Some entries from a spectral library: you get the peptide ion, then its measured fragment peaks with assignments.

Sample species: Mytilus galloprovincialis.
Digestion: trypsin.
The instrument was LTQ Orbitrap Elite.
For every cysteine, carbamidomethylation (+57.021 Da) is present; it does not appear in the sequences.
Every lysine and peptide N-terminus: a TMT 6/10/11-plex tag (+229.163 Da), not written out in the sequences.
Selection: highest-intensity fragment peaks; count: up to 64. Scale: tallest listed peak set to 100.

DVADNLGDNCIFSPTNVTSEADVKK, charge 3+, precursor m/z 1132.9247
120.080|9 = imm(F);
133.043|17 = imm(C(cam));
157.097|8;
176.160|7;
181.097|7 = int. PT-H2O;
199.108|8 = int. PT;
230.170|54 = tag ion;
246.128|8;
248.181|11;
253.242|51;
253.254|26;
255.248|69;
255.261|59;
257.268|60;
259.274|100;
261.268|94;
275.081|7 = int. NC;
287.099|7 = int. GDN;
304.124|7;
313.151|10 = int. PTN;
345.197|39 = b1;
376.276|21 = y1;
400.184|7 = int. VADN;
412.219|6 = int. PTNV;
416.273|13 = a2;
444.266|22 = b2;
515.303|20 = b3;
589.273|9;
606.787|10;
630.330|56 = b4;
652.292|8;
727.350|7 = b5-NH3;
733.533|37 = y2;
744.373|86 = b5;
829.459|17 = a6;
832.603|27 = y3;
857.456|57 = b6;
914.476|17 = b7;
947.628|12 = y4;
951.444|11;
968.293|6;
1014.667|8;
1018.661|14 = y5;
1029.502|60 = b8;
1102.416|8;
1143.544|57 = b9;
1176.177|8;
1213.568|11;
1234.734|26 = y7;
1242.997|7;
1266.919|8;
1275.575|16 = a10;
1303.573|30 = b10;
1321.579|7;
1335.796|22 = y8;
1336.781|9;
1416.651|12 = b11;
1418.149|8;
1516.868|8;
1579.581|8;
1631.745|11;
1723.212|11;
1746.995|25 = y12;
1763.695|9
Chance of being right: 99%